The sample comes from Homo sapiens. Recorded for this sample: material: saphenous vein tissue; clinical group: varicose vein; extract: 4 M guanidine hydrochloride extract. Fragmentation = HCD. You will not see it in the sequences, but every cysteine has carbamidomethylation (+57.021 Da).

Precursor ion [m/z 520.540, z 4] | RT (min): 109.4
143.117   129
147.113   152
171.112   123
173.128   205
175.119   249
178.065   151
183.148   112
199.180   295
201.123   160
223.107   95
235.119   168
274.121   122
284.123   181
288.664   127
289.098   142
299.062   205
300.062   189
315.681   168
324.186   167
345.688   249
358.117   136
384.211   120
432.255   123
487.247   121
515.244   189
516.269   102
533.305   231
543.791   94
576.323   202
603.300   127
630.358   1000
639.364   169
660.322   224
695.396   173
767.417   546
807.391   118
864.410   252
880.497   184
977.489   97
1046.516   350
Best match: [Carbamyl]-GLKPHNPADILLHPTGVTR (confidence 99%)
Modified residues: carbamylation on the N-terminus
Chemical formula: C92H151N29O26
Stretches of unproven order: G1-H5, P7-D9, G16-T18
Assignments: 173.128 = int VT-CO; 175.119 = y1; 201.123 = int VT; 235.119 = int PH; 284.123 = int PAD; 288.664 = b5++; 315.681 = y6++; 345.688 = b6++; 384.211 = y7++; 432.255 = y4; 487.247 = b9++; 533.305 = y5; 543.791 = b10++; 576.323 = b5; 630.358 = y6; 695.396 = y13++; 767.417 = y7; 880.497 = y8